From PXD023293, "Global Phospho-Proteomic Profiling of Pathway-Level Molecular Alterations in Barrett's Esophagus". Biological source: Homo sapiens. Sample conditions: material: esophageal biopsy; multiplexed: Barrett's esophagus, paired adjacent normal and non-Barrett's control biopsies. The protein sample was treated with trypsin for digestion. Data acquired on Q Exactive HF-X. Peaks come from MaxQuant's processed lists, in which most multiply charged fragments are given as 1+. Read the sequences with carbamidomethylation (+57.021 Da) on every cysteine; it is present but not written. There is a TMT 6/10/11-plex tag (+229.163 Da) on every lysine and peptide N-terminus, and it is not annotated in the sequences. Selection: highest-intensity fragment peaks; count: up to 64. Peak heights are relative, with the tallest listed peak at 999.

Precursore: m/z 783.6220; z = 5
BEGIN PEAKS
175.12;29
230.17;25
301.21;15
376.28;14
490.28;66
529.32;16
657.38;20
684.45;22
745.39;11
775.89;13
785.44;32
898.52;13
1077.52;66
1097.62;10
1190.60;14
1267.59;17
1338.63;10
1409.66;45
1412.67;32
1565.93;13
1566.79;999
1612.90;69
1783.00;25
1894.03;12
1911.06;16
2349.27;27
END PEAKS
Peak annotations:
* 1612.90 = y(12)
* 785.44 = b(5)
* 175.12 = y(1)
* 1783.00 = y(14)
* 230.17 = tag ion
* 657.38 = b(4)
* 1911.06 = y(15)
* 529.32 = b(3)
* 898.52 = b(6)
* 1894.03 = y(15)-NH3
* 1097.62 = b(8)
What it could be:
1. DIAQQLQATCTSLGSSIQGLPTNVKDQVQQAR (0.90)
PTMs: only the fixed ones
Cleavages seen: 9 of 31
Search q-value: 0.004
Protein: Perilipin-3 (PLIN3, O60664)
Measured neutral mass: 3913.074 Da
Residues whose order the peaks leave open: D1-A3, Q7-A8, T9-I17, G19-L20, P21-A31